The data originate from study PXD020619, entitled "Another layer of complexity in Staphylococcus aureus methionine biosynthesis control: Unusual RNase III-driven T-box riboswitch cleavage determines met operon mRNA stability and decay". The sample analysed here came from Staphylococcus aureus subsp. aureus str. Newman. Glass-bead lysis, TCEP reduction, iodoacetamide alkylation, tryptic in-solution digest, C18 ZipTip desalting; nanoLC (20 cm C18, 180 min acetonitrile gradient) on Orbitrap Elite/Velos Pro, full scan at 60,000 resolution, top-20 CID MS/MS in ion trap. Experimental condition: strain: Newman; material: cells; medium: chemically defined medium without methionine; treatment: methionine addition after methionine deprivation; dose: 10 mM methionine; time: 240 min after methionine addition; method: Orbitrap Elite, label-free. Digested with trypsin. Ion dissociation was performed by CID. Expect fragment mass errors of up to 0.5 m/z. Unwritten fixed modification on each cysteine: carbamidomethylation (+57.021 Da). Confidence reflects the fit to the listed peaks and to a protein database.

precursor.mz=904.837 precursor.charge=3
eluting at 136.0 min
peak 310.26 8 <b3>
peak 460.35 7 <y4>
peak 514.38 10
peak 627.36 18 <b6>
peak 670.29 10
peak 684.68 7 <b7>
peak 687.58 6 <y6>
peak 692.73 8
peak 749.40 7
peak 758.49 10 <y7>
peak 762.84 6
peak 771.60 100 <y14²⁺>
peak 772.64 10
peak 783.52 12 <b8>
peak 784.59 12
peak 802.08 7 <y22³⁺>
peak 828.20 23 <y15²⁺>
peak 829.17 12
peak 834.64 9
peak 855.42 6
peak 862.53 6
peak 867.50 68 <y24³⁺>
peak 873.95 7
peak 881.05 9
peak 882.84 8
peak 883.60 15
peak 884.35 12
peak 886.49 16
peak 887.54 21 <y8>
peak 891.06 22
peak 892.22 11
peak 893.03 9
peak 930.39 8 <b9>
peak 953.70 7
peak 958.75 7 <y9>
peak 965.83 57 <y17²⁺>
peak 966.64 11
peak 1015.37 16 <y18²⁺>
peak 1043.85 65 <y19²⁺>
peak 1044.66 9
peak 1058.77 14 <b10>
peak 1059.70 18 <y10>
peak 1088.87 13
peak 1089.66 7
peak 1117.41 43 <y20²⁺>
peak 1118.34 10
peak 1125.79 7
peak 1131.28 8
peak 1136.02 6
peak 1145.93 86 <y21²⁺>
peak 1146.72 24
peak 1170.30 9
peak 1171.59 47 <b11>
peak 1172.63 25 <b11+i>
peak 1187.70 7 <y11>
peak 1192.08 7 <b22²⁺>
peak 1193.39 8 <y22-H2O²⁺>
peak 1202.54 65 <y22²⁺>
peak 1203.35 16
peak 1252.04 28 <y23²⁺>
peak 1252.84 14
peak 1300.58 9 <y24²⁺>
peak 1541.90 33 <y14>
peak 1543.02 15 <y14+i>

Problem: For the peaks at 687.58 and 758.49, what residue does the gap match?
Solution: The step is 70.91; alanine (A) has residue mass 71.04 and matches it.

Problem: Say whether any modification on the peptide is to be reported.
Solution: No.

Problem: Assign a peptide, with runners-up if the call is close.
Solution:
- IPVLGFGVFQIPQEQTAEAVKEAIK 99%